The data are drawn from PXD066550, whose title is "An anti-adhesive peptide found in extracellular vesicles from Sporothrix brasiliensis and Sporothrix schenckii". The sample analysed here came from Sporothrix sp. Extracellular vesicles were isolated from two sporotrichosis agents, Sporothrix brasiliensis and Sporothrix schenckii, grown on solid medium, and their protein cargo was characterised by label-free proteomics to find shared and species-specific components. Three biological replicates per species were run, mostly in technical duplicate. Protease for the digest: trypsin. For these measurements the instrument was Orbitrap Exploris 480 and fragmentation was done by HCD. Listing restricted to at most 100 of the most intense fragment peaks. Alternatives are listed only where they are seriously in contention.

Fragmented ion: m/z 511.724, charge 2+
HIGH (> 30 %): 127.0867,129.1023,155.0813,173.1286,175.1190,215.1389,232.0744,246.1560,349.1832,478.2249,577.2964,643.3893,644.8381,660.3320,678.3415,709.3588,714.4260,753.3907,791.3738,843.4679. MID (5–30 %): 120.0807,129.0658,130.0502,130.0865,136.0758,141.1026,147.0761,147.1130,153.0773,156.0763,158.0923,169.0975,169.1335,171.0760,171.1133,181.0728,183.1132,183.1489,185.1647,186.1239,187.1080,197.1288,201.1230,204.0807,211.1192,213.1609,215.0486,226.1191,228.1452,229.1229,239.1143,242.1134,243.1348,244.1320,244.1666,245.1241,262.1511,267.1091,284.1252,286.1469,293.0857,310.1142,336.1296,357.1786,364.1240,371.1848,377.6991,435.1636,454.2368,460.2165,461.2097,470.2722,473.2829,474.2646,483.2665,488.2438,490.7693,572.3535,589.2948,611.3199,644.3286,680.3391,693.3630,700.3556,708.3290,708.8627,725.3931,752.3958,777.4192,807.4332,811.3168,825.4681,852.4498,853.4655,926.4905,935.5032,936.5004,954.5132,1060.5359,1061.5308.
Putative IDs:
1) AC[+57.0215]MADIDAR [90%]
Mods: carbamidomethylation on C2; Elemental formula: C39H67N13O15S2; Monoisotopic mass: 1021.4321 Da; Intensity explained: 15%; Backbone bonds with an ion: 6 of 8; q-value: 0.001; Protein match: Transcription factor iws1 (IWS1, A0ABP0D5A1); Measured neutral mass: 1021.433 Da
Peak annotations: y1 175.1190 | y2 246.1560 | y4 474.2646 | y5 589.2948 | y6 660.3320 | y7 791.3738 | b2 232.0744 | y1-NH3 158.0923 | y2-H2O 228.1452 | y4-NH3 2+ 229.1229 | y5-H2O 2+ 286.1469 | a2 204.0807